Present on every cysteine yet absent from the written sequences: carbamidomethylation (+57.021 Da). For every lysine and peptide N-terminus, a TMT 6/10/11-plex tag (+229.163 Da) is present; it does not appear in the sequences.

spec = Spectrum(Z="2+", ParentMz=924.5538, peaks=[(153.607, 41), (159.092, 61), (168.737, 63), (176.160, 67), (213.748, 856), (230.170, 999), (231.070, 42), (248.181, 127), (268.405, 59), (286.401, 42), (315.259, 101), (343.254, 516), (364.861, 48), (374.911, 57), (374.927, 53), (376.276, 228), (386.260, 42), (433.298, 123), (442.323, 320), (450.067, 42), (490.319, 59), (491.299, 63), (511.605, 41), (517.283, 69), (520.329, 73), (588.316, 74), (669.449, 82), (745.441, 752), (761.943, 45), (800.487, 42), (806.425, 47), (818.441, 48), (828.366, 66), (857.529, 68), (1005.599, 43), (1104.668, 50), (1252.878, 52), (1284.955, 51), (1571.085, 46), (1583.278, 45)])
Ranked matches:
1. LVLNSTFVPQSGK - 0.99
Formula: C79[13C]8H144N18[15N]2O23 | Calculated monoisotopic mass: 1847.0922 Da | Explained intensity: 57% | Cleavages seen: 8 of 12 | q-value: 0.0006
Fragment matches:
y1+ 376.276
y2+ 433.298
y3+ 520.329
y5+ 745.441
b1+ 343.254
b2+ 442.323
b4+ 669.449
b6+ 857.529
a1+ 315.259
tag ion 230.170

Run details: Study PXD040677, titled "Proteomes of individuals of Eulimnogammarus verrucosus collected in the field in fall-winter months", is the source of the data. Recorded for this sample: organism: Eulimnogammarus verrucosus; material: whole body; setting: lake littoral, field collected. The digest was prepared with trypsin. Analysis was carried out on Q Exactive HF. Charge deconvolution was applied to those fragments whose charge was readable.